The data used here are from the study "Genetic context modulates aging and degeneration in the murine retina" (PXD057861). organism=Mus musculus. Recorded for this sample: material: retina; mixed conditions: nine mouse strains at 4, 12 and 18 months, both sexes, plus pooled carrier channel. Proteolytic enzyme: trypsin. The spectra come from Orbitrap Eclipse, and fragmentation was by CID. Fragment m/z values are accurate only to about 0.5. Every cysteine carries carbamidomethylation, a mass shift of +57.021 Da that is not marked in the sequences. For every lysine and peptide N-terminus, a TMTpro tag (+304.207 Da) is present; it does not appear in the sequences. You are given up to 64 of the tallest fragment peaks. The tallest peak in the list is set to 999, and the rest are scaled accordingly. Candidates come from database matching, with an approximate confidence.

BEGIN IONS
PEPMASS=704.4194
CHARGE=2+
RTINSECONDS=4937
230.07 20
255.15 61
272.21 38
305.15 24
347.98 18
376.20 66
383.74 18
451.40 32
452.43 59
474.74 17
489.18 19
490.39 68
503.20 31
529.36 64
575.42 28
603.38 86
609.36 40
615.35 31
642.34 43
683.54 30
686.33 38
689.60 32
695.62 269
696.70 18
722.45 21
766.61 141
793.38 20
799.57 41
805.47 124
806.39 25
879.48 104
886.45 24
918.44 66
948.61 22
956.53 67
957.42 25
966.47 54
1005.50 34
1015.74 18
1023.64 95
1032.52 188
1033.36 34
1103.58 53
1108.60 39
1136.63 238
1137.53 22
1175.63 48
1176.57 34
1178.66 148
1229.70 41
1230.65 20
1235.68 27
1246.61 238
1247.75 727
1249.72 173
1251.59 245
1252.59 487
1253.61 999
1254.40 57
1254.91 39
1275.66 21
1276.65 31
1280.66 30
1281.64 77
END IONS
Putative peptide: ANLYISGLPR (confidence 99%)
Elemental formula: C58[13C]7H107N15[15N]2O17
Precursor mass error: +2.6 ppm
Matched intensity: 31%
Bonds covered: 8 of 9
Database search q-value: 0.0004
Source protein: ELAV-like protein 1 (Elavl1, P70372)
Peak identities: y2-NH3 (255.15); y2 (272.21); b1 (376.20); b2 (490.39); y5 (529.36); a3 (575.42); b3 (603.38); y6 (642.34); prec-H2O++ (695.62); b4 (766.61); y7 (805.47); y7 isotope (806.39); b5 (879.48); y8 (918.44); b6-H2O (948.61); b6 (966.47); b7-H2O (1005.50); b7 (1023.64); y9 (1032.52); y9 isotope (1033.36); b8 (1136.63); b8 isotope (1137.53)